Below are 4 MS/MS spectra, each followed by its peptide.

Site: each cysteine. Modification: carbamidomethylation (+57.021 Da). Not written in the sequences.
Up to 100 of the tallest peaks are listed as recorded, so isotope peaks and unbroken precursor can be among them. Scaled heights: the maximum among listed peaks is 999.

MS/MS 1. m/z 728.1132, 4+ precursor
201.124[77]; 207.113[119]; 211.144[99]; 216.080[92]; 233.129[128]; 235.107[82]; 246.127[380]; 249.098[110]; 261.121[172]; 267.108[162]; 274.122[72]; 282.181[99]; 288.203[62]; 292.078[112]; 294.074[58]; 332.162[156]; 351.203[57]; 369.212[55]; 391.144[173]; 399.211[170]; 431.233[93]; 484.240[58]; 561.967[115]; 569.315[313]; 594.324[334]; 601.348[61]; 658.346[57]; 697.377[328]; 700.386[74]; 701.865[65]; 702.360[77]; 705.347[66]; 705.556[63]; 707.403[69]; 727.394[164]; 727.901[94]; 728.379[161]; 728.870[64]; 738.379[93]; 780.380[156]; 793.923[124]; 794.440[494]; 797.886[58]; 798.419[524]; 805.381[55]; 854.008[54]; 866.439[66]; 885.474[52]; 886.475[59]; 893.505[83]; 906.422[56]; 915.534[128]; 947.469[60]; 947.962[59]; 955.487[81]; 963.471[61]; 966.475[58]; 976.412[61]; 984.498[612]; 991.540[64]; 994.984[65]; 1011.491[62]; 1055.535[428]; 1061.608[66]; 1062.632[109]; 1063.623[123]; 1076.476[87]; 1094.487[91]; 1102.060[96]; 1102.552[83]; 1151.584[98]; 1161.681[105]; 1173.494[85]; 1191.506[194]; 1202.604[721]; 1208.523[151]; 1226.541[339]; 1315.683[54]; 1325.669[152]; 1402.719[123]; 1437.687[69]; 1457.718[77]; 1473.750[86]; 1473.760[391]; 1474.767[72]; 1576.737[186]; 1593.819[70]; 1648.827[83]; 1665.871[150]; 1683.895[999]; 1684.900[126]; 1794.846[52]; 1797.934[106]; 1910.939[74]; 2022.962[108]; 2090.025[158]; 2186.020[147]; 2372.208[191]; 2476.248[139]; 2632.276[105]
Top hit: EHQKGNETSTNPIASIFAWTQGLSHR (near certain, 99%)
Modified residues: none
Cleavages seen: 14 of 25
Matched peaks: int. SI = 201.124 | int. PI = 211.144 | y6+++ = 233.129 | b2-H2O = 249.098 | b2 = 267.108 | int. PIA = 282.181 | int. PIAS = 369.212 | y3 = 399.211 | y8-NH3++ = 484.240 | y15+++ = 561.967 | y5 = 569.315 | y11++ = 658.346 | y6 = 697.377 | y12++ = 701.865 | y12++ 13C = 702.360 | y14++ = 793.923 | y7 = 798.419 | b18++ = 963.471 | y8 = 984.498 | y9 = 1055.535 | b10-H2O = 1094.487 | y10 = 1202.604 | b11-H2O = 1208.523 | b11 = 1226.541 | y11 = 1315.683 | y12 = 1402.719 | y13 = 1473.760 | y13 13C = 1474.767 | b15-H2O = 1576.737 | y15-H2O = 1665.871 | y15 = 1683.895 | y15 13C = 1684.900 | y16 = 1797.934

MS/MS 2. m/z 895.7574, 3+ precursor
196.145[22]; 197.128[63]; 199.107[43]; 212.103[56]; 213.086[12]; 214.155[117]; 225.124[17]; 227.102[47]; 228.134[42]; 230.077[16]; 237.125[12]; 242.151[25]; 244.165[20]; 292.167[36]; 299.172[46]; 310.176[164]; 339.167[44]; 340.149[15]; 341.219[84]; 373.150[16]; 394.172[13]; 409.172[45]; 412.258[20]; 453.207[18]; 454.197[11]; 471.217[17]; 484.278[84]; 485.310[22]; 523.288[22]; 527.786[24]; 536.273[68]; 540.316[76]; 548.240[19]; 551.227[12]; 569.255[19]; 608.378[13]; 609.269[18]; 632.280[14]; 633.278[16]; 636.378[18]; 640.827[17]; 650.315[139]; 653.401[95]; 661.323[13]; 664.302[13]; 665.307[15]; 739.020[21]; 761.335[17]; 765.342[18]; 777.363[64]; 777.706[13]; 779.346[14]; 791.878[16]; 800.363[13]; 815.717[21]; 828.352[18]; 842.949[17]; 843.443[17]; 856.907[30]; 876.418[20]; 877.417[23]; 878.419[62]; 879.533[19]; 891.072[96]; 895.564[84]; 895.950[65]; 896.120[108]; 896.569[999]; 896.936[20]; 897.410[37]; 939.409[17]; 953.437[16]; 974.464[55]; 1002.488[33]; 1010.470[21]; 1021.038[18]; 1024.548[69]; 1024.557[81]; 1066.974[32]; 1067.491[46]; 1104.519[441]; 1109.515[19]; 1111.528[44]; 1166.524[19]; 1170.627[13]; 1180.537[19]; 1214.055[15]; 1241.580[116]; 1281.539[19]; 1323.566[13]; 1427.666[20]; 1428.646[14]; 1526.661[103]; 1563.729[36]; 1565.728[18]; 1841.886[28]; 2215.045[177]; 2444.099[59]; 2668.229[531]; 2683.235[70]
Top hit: QIDNPNYKGEWVHPEIDNPEYK (near certain, 99%)
Modified residues: none
Cleavages seen: 11 of 21
Matched peaks: a2 = 214.155 | b2-NH3 = 225.124 | b2 = 242.151 | y2-H2O = 292.167 | y2 = 310.176 | b3-H2O = 339.167 | b3-NH3 = 340.149 | int. GEW = 373.150 | b4-H2O = 453.207 | b4-NH3 = 454.197 | b4 = 471.217 | y4 = 536.273 | int. PEIDN = 569.255 | y5-NH3 = 633.278 | y5 = 650.315 | b6-H2O = 664.302 | y6 = 765.342 | b7-NH3 = 828.352 | y14++ = 856.907 | y7 = 878.419 | y16++ = 1002.488 | b18-NH3++ = 1066.974 | y9 = 1104.519 | y20-NH3++ = 1214.055 | y10 = 1241.580 | b12-NH3 = 1427.666 | b13-H2O = 1563.729 | y18 = 2215.045 | y20 = 2444.099

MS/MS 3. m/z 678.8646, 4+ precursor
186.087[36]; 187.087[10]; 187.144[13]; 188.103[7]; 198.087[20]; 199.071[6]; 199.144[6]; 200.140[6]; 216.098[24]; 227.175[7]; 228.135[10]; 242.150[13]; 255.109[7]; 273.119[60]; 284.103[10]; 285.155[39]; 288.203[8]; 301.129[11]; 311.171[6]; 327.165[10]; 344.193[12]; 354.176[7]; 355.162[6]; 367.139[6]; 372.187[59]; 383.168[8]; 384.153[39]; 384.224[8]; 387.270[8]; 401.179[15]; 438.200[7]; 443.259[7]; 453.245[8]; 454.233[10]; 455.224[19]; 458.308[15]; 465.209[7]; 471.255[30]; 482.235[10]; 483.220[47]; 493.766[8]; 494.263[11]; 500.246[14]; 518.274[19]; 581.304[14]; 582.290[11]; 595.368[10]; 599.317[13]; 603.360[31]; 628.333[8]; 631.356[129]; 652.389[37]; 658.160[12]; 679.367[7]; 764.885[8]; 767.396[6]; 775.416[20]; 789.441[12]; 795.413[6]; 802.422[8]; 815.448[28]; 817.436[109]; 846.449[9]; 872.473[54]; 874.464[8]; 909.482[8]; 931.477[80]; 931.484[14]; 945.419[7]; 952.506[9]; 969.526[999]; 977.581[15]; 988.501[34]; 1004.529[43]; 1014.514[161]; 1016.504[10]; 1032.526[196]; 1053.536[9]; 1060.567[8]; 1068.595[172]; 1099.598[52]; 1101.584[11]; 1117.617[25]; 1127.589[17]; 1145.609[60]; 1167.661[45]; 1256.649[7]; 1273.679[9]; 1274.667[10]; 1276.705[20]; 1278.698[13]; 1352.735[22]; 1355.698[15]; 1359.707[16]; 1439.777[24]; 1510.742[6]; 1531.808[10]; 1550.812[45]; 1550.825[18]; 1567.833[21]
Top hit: VRDFIWNTLQSGQVVPGYGHAVLR (near certain, 99%)
Modified residues: none
Cleavages seen: 18 of 23
Matched peaks: int. GQ = 186.087 | int. NT-CO = 188.103 | int. NT-H2O = 198.087 | int. VV = 199.144 | int. QV-CO = 200.140 | int. NT = 216.098 | int. QV = 228.135 | int. LQ = 242.150 | int. QSG-H2O = 255.109 | int. QSG = 273.119 | int. GQV = 285.155 | y2 = 288.203 | int. WN = 301.129 | b3-NH3 = 354.176 | int. SGQV = 372.187 | int. GQVV = 384.224 | y3 = 387.270 | int. QSGQ = 401.179 | y4 = 458.308 | b4 = 518.274 | y5 = 595.368 | a5 = 603.360 | b10-H2O++ = 628.333 | b5 = 631.356 | y6 = 652.389 | b13-NH3++ = 764.885 | y15-H2O++ = 775.416 | a6 = 789.441 | y7 = 815.448 | b6 = 817.436 | y8 = 872.473 | b7 = 931.477 | y9-NH3 = 952.506 | y9 = 969.526 | a8 = 1004.529 | b8-H2O = 1014.514 | b8 = 1032.526 | y10 = 1068.595 | a9 = 1117.617 | b9 = 1145.609 | y11 = 1167.661 | b10-NH3 = 1256.649 | b10 = 1273.679 | y12-NH3 = 1278.698 | y13 = 1352.735 | y14 = 1439.777 | y15-NH3 = 1550.812 | y15 = 1567.833

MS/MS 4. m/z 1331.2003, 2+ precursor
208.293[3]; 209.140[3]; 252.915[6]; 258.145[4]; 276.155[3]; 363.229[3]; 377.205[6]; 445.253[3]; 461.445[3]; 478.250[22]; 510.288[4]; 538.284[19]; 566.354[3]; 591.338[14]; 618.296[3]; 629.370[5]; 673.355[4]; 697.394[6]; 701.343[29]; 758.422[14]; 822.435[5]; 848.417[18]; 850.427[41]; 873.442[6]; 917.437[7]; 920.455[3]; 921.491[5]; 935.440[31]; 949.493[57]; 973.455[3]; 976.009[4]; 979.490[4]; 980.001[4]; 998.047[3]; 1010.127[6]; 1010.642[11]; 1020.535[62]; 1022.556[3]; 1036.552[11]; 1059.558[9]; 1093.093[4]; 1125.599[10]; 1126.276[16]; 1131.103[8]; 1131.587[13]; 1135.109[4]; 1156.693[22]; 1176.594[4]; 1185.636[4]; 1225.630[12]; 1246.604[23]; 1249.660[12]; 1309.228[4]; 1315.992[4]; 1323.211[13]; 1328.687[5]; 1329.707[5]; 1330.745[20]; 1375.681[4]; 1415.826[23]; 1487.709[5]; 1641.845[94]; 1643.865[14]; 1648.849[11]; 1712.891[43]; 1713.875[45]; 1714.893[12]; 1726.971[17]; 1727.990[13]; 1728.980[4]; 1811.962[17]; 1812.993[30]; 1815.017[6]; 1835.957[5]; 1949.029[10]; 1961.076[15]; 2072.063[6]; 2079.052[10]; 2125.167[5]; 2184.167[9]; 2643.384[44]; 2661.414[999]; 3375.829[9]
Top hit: VIGMHYFSPVDKMPLLEIITTEK (very likely, 90%)
Modified residues: none
Cleavages seen: 13 of 22
Matched peaks: y2-H2O = 258.145 | y2 = 276.155 | y3 = 377.205 | y4 = 478.250 | a5 = 510.288 | b5 = 538.284 | y5 = 591.338 | a6 = 673.355 | b6 = 701.343 | b7 = 848.417 | b8-H2O = 917.437 | b8 = 935.440 | b17++ = 979.490 | y19++ = 1131.103 | b10 = 1131.587 | y10 = 1156.693 | b11 = 1246.604 | b22-NH3++ = 1249.660 | y12 = 1415.826 | b13-H2O = 1487.709 | y15 = 1726.971 | b16-NH3 = 1811.962 | y17 = 1961.076 | b19 = 2184.167 | precursor = 2661.414

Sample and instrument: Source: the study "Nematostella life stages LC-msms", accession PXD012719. In terms of species, the sample is from Nematostella vectensis. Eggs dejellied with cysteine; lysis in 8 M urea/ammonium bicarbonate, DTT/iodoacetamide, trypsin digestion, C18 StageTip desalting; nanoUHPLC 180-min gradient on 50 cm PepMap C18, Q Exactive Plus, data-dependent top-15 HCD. Protease for the digest: trypsin. Fragments with a clear isotope pattern were recalculated as singly charged ions.